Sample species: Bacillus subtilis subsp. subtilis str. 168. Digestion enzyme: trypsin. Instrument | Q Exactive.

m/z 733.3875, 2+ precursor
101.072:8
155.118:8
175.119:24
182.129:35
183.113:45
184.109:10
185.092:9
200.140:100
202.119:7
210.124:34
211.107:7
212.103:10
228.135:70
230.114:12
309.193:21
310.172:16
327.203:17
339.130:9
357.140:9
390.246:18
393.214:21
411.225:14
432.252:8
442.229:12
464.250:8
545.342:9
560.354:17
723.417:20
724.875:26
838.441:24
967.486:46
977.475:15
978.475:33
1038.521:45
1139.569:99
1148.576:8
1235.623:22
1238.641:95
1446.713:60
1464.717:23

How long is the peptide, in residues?
13 residues.

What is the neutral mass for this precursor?
In daltons, 1464.760, from (m/z − 1.00728) × 2.

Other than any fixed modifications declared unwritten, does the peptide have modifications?
No modifications to list.

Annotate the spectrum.
101.07	a1+
175.12	y1+
200.14	a2+
210.12	b2-H2O+
211.11	b2-NH3+
228.14	b2+
309.19	b3-H2O+
327.20	b3+
390.25	y3+
411.23	b4-NH3+
560.35	y5+
723.42	y6+
724.88	prec-NH3++
838.44	y7+
967.49	y8+
1038.52	y9+
1139.57	y10+
1238.64	y11+

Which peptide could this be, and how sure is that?
QVVTAEDYAVSKR
Confidence in the match: 0.99

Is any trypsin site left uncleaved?
After K12; 1 in total.

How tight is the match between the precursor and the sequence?
The deviation from the calculated m/z of 733.3859 is +2.2 ppm.

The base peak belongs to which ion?
The signal at m/z 200.140 is annotated a2+: the first 2 residues (QV), charge 1+, minus CO.